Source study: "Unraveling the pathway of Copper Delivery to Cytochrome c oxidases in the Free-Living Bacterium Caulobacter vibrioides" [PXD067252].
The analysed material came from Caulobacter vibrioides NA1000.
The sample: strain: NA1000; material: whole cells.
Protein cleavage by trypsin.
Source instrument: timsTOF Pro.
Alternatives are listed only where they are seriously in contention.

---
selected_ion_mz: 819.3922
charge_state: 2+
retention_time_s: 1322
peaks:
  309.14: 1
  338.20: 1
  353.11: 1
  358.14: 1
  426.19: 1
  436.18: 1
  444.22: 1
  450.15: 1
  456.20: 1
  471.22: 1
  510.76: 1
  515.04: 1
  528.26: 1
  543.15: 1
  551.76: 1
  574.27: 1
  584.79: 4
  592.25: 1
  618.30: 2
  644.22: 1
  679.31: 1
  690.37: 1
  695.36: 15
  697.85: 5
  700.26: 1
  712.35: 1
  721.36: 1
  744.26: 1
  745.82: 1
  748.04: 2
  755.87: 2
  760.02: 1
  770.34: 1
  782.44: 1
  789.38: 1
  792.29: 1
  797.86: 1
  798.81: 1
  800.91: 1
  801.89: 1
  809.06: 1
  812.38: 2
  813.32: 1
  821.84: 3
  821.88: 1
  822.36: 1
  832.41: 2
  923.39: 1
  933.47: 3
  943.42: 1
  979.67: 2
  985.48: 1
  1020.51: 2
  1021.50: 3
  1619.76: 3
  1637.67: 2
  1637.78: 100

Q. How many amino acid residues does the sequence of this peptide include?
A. 15 amino acid residues.

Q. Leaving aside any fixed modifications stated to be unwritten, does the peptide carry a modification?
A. Negative.

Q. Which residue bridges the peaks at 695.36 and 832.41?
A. Gap: 137.05 | Match: histidine (H) | Residue mass: 137.06

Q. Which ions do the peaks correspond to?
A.
y6: 695.36
y7: 832.41
y8: 933.47
y9: 1020.51
y9 2+: 510.76
y12 2+: 697.85
b4: 358.14
b5: 471.22
b6: 618.30
b9: 943.42
p: 1637.78

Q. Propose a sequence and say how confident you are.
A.
  GADNLFSTHPATHNR [very strong]